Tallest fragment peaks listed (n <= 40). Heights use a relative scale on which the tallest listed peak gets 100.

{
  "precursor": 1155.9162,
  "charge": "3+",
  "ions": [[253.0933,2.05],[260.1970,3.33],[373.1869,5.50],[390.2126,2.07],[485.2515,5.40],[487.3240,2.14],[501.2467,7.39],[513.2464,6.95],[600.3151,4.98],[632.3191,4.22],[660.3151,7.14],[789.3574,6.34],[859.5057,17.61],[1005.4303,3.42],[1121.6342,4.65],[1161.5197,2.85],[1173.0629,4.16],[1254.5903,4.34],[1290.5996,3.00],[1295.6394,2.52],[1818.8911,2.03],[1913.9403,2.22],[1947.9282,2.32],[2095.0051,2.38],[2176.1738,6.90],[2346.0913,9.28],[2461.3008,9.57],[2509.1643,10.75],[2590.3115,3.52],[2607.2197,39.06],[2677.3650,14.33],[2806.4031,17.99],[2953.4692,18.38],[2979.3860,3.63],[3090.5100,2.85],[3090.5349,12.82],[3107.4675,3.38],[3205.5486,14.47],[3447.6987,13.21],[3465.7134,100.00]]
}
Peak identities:
m/z 3465.7134: p
m/z 2607.2197: b24
m/z 2953.4692: y27
m/z 2806.4031: y26
m/z 859.5057: y7
m/z 3205.5486: y29
m/z 2677.3650: y25
m/z 3090.5349: y28
m/z 2461.3008: y23
m/z 501.2467: int PFQQ
m/z 660.3151: b5
m/z 513.2464: b4
m/z 2176.1738: y20
m/z 789.3574: b6
m/z 373.1869: int PFQ
m/z 485.2515: a4
m/z 600.3151: int PFQQV
m/z 1121.6342: y9
m/z 1254.5903: b23^2
m/z 632.3191: a5
m/z 1173.0629: b22^2
m/z 2979.3860: b27
m/z 2590.3115: y24
m/z 1005.4303: b8
m/z 3107.4675: b28
m/z 260.1970: y2
m/z 1161.5197: b10
m/z 1913.9403: b17
m/z 487.3240: y4
m/z 253.0933: int DH
Best match: FLDHFESEGVETRPVGLTGGTDYVPFQQVIK
P(correct): 99%
Molecular formula: C158H237N39O49
Matched intensity: 87%
Precursor neutral mass: 3464.727 Da
Stretches of unproven order: F1-L2, G9-V10, T12-L17, T18-D22, P25-Q27, I30-K31

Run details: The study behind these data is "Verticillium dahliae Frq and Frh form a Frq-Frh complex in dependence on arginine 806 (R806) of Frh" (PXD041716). The sample was taken from Verticillium dahliae JR2. Conditions of this sample: strain: JR2; material: mycelium; medium: simulated xylem medium; time: 2 days; extract: GFP pull-down eluate. Digest: trypsin. Analysis was carried out on Q Exactive HF. Fragment m/z values are singly charged equivalents where a charge could be assigned, and as recorded otherwise.